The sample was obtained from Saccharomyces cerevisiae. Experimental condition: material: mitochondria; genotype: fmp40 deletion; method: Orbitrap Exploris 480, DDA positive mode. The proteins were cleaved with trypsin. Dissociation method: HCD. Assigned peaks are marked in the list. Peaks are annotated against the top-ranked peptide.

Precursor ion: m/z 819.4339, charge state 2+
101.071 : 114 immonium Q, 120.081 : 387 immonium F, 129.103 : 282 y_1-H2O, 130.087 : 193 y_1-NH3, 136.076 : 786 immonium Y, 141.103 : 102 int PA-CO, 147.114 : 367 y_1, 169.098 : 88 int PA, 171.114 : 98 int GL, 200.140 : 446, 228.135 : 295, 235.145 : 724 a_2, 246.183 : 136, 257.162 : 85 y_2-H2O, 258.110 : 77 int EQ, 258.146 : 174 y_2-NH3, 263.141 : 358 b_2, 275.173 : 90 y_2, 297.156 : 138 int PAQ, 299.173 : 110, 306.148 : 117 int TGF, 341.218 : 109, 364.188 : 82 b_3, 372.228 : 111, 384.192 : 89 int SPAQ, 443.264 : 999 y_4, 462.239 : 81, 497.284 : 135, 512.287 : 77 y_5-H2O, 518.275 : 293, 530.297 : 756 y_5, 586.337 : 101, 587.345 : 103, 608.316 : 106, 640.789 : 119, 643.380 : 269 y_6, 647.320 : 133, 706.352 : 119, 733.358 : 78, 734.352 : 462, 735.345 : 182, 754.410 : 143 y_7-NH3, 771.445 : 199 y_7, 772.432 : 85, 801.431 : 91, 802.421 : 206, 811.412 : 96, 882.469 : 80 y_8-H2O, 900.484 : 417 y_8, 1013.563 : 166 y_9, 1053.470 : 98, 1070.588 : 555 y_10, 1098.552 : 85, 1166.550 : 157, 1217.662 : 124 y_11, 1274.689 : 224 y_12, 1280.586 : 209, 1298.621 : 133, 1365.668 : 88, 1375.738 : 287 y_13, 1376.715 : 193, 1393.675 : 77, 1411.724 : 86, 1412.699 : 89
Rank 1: VYTGFGLEQISPAQK [near certain]
Mods: none; Formula: C75H116N18O23; Calculated mass: 1636.8461 Da; Precursor error: +4.4 ppm; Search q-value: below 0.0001; From protein: Mitochondrial import inner membrane translocase subunit TIM22 (TIM22, Q12328); Position in protein: 2-16; Observed mass: 1636.853 Da